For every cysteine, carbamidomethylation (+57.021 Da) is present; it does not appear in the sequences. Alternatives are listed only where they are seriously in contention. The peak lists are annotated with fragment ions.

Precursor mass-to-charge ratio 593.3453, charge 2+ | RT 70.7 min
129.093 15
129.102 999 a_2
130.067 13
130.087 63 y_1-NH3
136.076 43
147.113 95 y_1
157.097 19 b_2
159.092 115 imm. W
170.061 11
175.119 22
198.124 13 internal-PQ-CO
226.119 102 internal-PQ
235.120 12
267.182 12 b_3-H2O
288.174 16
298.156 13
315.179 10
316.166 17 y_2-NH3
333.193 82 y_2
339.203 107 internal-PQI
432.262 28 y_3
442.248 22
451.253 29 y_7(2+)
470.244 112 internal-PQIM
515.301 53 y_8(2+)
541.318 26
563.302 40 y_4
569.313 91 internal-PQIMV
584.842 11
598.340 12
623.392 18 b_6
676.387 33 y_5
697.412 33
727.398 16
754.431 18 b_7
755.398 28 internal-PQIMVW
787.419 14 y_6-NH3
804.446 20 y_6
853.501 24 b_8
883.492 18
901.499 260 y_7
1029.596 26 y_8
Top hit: GVKPQIMVWK, probability 99%
Elemental formula: C56H92N14O12S
Calculated mass: 1184.6740 Da
Precursor error: +1.7 ppm
Explained intensity: 89%
Cleavages seen: 8 of 9
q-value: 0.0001
Protein: Methenyltetrahydrofolate synthase domain-containing protein (A0A8R2AK25)
Location: 384-393

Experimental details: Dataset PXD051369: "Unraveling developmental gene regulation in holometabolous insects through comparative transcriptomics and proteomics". Sampled organism(s): Bombyx mori. Conditions of this sample: material: whole animal; time: egg, freshly laid (white); stage: egg. Digested with trypsin. Tandem mass spectra were obtained on Orbitrap Exploris 480 by means of HCD fragmentation.